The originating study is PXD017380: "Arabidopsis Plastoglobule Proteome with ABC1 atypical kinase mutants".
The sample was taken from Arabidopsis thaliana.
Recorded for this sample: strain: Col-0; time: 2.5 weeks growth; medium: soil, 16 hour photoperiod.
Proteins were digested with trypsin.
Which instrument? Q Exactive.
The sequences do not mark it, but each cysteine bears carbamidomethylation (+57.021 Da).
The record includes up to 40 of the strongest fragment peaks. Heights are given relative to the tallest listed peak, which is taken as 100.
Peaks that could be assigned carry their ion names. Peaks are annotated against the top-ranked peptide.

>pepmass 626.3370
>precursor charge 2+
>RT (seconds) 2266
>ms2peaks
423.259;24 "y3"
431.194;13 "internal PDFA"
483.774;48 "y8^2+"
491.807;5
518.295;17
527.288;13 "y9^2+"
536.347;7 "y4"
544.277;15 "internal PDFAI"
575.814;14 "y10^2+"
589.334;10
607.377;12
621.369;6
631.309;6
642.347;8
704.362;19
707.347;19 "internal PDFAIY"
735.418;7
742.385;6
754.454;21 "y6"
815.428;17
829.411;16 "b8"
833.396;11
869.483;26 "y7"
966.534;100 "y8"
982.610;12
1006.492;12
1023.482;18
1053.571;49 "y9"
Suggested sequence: TPSPDFAIYIK
Assignment confidence: very strong, 99%
Mods: none; Elemental formula: C60H90N12O17; Mass error: +3.8 ppm; Share of listed intensity explained: 69%; Measured neutral mass: 1250.659 Da; Residues whose order the peaks leave open: F6-A7, Y9-K11